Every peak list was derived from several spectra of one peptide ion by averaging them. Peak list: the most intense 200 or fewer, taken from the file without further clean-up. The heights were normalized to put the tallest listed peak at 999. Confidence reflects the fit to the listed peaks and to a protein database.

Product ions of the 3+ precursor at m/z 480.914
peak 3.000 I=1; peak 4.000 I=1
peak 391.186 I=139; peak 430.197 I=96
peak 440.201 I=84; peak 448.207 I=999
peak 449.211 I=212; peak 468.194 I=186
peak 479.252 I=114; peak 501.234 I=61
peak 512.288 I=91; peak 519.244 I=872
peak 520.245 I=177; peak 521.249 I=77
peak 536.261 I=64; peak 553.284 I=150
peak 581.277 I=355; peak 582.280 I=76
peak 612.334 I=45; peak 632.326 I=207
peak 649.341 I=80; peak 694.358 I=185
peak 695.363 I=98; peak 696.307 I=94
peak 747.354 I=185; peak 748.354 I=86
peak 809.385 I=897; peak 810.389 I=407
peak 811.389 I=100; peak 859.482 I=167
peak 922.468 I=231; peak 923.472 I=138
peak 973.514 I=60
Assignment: GC[Carbamidomethyl]LHLIDLAGSER
Conf.: confident, 99%
PTMs: carbamidomethylation on C2 | Theoretical neutral mass: 1439.7191 Da | Cleavages seen: 8 of 12 | Order not shown by the fragments: G1-C2, L3-H4, S11-R13
Ions assigned: [(391.186, "y3"), (448.207, "y4"), (519.244, "y5"), (632.326, "y6"), (747.354, "y7"), (973.514, "y9"), (612.334, "y11++"), (468.194, "b4"), (581.277, "b5"), (694.358, "b6"), (809.385, "b7"), (922.468, "b8"), (430.197, "y4-H2O"), (501.234, "y5-H2O"), (440.201, "a4"), (553.284, "a5"), (479.252, "internal HLID"), (449.211, "y4 iso1"), (520.245, "y5 iso1"), (521.249, "y5 iso2"), (582.280, "b5 iso1"), (695.363, "b6 iso1"), (748.354, "y7 iso1"), (810.389, "b7 iso1"), (811.389, "b7 iso2"), (923.472, "b8 iso1")]

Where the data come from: Taxonomy: Zea mays. The experiment used CID for fragmentation.